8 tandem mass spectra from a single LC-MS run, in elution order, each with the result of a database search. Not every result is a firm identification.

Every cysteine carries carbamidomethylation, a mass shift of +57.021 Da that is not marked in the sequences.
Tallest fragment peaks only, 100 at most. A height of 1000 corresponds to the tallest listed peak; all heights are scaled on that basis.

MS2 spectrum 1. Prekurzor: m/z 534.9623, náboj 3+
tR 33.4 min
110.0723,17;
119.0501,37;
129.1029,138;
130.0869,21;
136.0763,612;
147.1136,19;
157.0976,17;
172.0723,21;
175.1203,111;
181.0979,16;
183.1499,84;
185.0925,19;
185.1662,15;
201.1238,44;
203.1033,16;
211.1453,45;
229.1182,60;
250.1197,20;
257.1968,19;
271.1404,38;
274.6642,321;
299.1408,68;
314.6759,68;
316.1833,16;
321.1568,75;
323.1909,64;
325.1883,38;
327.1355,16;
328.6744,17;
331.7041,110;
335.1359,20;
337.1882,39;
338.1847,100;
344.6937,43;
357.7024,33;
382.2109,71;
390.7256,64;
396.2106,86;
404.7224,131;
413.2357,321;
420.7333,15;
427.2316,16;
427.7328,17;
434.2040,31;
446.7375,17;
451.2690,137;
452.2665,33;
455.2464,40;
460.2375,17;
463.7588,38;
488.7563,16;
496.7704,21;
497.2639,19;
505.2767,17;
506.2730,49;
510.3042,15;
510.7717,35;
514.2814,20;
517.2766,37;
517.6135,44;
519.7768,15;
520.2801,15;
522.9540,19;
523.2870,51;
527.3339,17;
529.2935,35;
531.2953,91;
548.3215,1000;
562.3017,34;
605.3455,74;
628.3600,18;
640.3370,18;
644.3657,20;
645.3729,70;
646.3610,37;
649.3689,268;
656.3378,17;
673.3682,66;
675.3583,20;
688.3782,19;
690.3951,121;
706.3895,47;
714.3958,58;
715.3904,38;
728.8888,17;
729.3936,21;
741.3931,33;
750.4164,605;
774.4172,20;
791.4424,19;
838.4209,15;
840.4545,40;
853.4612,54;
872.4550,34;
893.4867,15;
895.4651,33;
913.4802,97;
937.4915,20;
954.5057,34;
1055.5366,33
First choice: KKVGNYYTTPIYR
Confidence: 99%
Next best: n/a
PTMs: none
Elemental formula: C75H115N19O20
Error: +5.3 ppm
Protein's organism: Homo sapiens
Observed mass: 1601.865 Da
Explained peaks:
* 129.1029 = b2++
* 136.0763 = imm Y
* 157.0976 = int(VG)
* 172.0723 = int(GN)
* 175.1203 = y1
* 183.1499 = int(PI-CO)
* 185.0925 = int(TT-H2O)
* 203.1033 = int(TT)
* 211.1453 = int(PI)
* 257.1968 = b2
* 271.1404 = int(VGN)
* 274.6642 = y4++
* 299.1408 = int(YY-CO)
* 316.1833 = y5-H2O++
* 321.1568 = y2-NH3
* 325.1883 = y5++
* 327.1355 = int(YY)
* 335.1359 = int(GNY)
* 337.1882 = b6-NH3++
* 338.1847 = y2
* 427.2316 = b7++
* 427.7328 = b7++ isotope
* 434.2040 = int(VGNY)
* 451.2690 = y3
* 510.3042 = b5-NH3
* 527.3339 = b5
* 531.2953 = y4-NH3
* 548.3215 = y4
* 649.3689 = y5
* 673.3682 = b6-NH3
* 690.3951 = b6
* 728.8888 = y12-H2O++
* 729.3936 = y12-H2O++ isotope
* 750.4164 = y6
* 853.4612 = b7
* 895.4651 = y7-H2O
* 913.4802 = y7
* 937.4915 = b8-NH3
* 954.5057 = b8

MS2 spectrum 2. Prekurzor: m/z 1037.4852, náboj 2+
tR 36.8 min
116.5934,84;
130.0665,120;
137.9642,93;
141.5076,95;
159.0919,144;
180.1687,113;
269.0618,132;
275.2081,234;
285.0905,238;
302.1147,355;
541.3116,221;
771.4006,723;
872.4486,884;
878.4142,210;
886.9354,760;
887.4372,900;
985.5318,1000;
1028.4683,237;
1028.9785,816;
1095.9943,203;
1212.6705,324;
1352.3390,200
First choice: WDMADNEQVLTTEHEKK
Confidence: 90%
Next best: n/a
PTMs: none
Elemental formula: C88H136N24O32S
Error: +4.1 ppm
Protein's organism: Homo sapiens
Observed mass: 2072.956 Da
Explained peaks:
* 159.0919 = imm W
* 275.2081 = y2
* 302.1147 = b2
* 541.3116 = y4
* 771.4006 = y6
* 872.4486 = y7
* 878.4142 = y15-NH3++
* 886.9354 = y15++
* 887.4372 = y15++ isotope
* 985.5318 = y8
* 1028.4683 = precursor-H2O++
* 1028.9785 = precursor-NH3++
* 1212.6705 = y10

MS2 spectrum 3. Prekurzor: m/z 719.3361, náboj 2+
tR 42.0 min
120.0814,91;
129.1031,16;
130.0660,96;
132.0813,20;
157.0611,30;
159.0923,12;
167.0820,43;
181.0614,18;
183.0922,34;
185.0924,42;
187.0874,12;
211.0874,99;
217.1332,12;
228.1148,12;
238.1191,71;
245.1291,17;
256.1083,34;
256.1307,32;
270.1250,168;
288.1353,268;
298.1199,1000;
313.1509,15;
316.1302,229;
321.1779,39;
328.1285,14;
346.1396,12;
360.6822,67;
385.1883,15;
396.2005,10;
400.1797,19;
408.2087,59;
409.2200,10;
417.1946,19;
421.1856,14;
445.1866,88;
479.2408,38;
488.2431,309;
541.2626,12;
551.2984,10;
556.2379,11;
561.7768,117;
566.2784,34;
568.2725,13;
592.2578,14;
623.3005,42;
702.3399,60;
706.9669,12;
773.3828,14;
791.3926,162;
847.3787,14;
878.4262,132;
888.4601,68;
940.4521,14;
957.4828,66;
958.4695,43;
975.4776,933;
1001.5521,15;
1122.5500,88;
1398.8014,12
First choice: [Acetyl]-SWFPSAPGSASSSK
Confidence: 99%
Next best: n/a
PTMs: acetylation on the N-terminus
Elemental formula: C64H92N16O22
Error: +0.3 ppm
Protein's organism: Homo sapiens
Observed mass: 1436.658 Da
Explained peaks:
* 120.0814 = imm F
* 129.1031 = y1-H2O
* 159.0923 = imm W
* 167.0820 = int(PS-H2O)
* 185.0924 = int(PS)
* 217.1332 = int(FP-CO)
* 238.1191 = int(PSA-H2O)
* 245.1291 = int(FP)
* 256.1307 = int(PSA)
* 288.1353 = a2
* 298.1199 = b2-H2O
* 313.1509 = int(SAPG)
* 316.1302 = b2
* 321.1779 = y3
* 360.6822 = y8++
* 396.2005 = y9++
* 408.2087 = y4
* 445.1866 = b3-H2O
* 479.2408 = y5
* 488.2431 = y11++
* 561.7768 = y12++
* 566.2784 = y6
* 623.3005 = y7
* 702.3399 = y8-H2O
* 773.3828 = y9-H2O
* 791.3926 = y9
* 878.4262 = y10
* 975.4776 = y11
* 1122.5500 = y12

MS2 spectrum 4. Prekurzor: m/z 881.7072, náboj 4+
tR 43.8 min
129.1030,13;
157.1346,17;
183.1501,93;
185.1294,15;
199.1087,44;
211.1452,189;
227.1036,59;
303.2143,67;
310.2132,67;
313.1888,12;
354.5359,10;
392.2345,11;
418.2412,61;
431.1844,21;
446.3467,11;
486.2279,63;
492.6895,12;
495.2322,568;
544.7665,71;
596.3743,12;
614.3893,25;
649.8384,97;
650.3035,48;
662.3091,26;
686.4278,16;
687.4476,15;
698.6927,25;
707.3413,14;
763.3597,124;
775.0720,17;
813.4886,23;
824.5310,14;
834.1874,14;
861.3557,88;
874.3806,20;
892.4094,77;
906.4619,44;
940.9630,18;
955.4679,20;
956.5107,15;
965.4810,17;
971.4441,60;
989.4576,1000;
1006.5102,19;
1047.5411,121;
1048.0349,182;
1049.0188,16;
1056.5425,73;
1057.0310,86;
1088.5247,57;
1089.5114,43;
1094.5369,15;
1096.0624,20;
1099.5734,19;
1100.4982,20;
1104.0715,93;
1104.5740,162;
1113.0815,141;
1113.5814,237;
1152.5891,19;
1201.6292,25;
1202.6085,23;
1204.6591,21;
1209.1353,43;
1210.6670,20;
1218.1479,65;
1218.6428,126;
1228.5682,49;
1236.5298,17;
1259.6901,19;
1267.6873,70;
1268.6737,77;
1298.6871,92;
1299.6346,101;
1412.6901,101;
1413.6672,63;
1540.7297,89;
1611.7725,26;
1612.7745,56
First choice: AIQEEEERDQALQAKASLTIPLVPETEDDRK at M+1
Confidence: 90%
Next best: n/a
PTMs: none
Elemental formula: C149H248N42O56
Protein's organism: Homo sapiens
Observed mass: 3522.800 Da (M+1 peak)
Explained peaks:
* 129.1030 = y1-H2O
* 157.1346 = a2
* 183.1501 = int(IP-CO)
* 185.1294 = b2
* 199.1087 = int(PE-CO)
* 211.1452 = int(IP)
* 227.1036 = int(PE)
* 303.2143 = y2
* 310.2132 = int(PLV)
* 313.1888 = b3
* 418.2412 = y3
* 486.2279 = y8-H2O++
* 495.2322 = y8++
* 544.7665 = y9++
* 649.8384 = y11++
* 650.3035 = b11++
* 662.3091 = y5
* 763.3597 = y6
* 874.3806 = y7-H2O
* 892.4094 = y7
* 940.9630 = b17-NH3++
* 956.5107 = y17++
* 971.4441 = y8-H2O
* 989.4576 = y8
* 1047.5411 = b19-H2O++
* 1048.0349 = b19-NH3++
* 1056.5425 = b19++
* 1088.5247 = y9
* 1100.4982 = b9
* 1104.0715 = b20-H2O++
* 1104.5740 = b20-NH3++
* 1113.0815 = b20++
* 1113.5814 = y29+++
* 1152.5891 = b21-H2O++
* 1201.6292 = y10
* 1209.1353 = b22-H2O++
* 1218.1479 = b22++
* 1218.6428 = b22++ isotope
* 1228.5682 = b10
* 1267.6873 = b23++
* 1298.6871 = y11
* 1412.6901 = b12
* 1540.7297 = b13
* 1611.7725 = b14
* 1612.7745 = b14 isotope

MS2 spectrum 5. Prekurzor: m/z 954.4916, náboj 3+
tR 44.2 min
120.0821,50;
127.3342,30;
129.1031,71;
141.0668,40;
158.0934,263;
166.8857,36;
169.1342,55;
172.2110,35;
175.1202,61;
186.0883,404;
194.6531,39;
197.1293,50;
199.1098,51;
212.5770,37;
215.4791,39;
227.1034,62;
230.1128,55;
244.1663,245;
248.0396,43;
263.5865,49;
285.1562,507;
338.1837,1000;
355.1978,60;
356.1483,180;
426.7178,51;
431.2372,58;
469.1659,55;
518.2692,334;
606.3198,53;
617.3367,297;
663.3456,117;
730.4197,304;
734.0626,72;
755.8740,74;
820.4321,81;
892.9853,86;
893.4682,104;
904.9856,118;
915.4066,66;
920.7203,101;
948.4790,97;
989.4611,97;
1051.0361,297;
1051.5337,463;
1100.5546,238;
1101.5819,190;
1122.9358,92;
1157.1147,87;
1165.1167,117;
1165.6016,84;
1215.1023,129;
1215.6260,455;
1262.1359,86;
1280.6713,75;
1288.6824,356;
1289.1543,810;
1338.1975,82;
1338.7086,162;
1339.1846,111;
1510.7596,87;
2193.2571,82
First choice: NAVFTQ[Deamidated]VYEGLKPSDKYEKPLDYR
Confidence: 80%
Next best: NAVFTQVYEGLKPSDKYEKPLDYR at M+1 [10%]
Protein's organism: Homo sapiens
Observed mass: 2860.453 Da
Explained peaks for the leading candidate:
* 120.0821 = imm F
* 158.0934 = a2
* 175.1202 = y1
* 186.0883 = b2
* 285.1562 = b3
* 338.1837 = y2
* 355.1978 = int(EKP)
* 606.3198 = y9++
* 663.3456 = y5
* 755.8740 = y12++
* 904.9856 = y15++
* 948.4790 = precursor-H2O+++
* 1051.0361 = y17++
* 1051.5337 = y17++ isotope
* 1100.5546 = y18++
* 1215.6260 = y20++
* 1289.1543 = y21++
* 1510.7596 = y12

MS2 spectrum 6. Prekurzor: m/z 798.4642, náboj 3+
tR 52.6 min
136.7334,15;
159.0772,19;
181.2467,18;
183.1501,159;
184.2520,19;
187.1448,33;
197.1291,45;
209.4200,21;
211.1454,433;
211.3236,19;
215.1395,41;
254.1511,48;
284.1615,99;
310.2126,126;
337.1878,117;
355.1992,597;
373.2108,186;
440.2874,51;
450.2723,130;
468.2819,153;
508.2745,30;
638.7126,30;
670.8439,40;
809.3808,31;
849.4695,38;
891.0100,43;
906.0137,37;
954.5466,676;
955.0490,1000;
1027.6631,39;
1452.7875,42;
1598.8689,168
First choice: ASLTIPLVPETEDDRKLAALLK
Confidence: 90%
Next best: n/a
PTMs: none
Elemental formula: C107H185N27O34
Error: +5.4 ppm
Protein's organism: Homo sapiens
Observed mass: 2392.371 Da
Explained peaks:
* 159.0772 = b2
* 183.1501 = int(IP-CO)
* 187.1448 = y3++
* 197.1291 = int(VP)
* 211.1454 = int(IP)
* 215.1395 = int(LT)
* 254.1511 = b3-H2O
* 310.2126 = int(PLV)
* 355.1992 = b4-H2O
* 373.2108 = b4
* 468.2819 = b5-H2O
* 849.4695 = y15++
* 906.0137 = y16++
* 954.5466 = y17++
* 955.0490 = y17++ isotope
* 1027.6631 = y9
* 1598.8689 = y14

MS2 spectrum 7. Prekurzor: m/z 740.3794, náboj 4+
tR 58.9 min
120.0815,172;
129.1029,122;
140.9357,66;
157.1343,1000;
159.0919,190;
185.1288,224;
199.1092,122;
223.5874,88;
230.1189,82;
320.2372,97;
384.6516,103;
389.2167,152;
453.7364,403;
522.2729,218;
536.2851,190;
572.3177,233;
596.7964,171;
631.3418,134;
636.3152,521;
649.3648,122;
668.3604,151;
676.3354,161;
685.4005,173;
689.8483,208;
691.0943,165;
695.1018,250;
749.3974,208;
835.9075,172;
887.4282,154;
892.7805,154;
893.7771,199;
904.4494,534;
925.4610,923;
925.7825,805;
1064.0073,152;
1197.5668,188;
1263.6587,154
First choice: ALPTLSHIQEAQSAWKDDFALNSM[Oxidation]LR
Confidence: 60%
Next best: other [40%]
Observed mass: 2957.488 Da
Explained peaks:
* 120.0815 = imm F
* 157.1343 = a2
* 159.0919 = imm W
* 185.1288 = b2
* 199.1092 = int(PT)
* 522.2729 = y4
* 536.2851 = int(PTLSH)
* 572.3177 = b11-H2O++
* 636.3152 = y5
* 649.3648 = int(PTLSHI)
* 685.4005 = y6-CH4SO
* 749.3974 = y6
* 925.4610 = y24+++
* 1197.5668 = y10

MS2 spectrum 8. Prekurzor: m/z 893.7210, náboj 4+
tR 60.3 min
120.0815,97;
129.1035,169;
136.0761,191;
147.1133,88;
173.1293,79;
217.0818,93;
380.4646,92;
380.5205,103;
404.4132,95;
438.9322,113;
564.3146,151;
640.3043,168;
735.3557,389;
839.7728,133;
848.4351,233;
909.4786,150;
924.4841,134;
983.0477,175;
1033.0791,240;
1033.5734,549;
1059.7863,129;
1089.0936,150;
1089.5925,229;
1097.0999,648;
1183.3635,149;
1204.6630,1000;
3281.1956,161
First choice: IASHYYITNDTVQTYNQLLKPTLSEIELFR at M+1
Confidence: 60%
Next best: other [40%]
Observed mass: 3570.855 Da (M+1 peak)
Explained peaks:
* 120.0815 = imm F
* 136.0761 = imm Y
* 217.0818 = int(DT)
* 564.3146 = y4
* 640.3043 = b11++
* 735.3557 = b6
* 848.4351 = b7
* 1033.0791 = y17++
* 1033.5734 = y17++ isotope
* 1089.5925 = y9-H2O
* 1097.0999 = y18++
* 1204.6630 = y10

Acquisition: Organism(s): Homo sapiens. The protease here was trypsin. The method of fragmentation was HCD.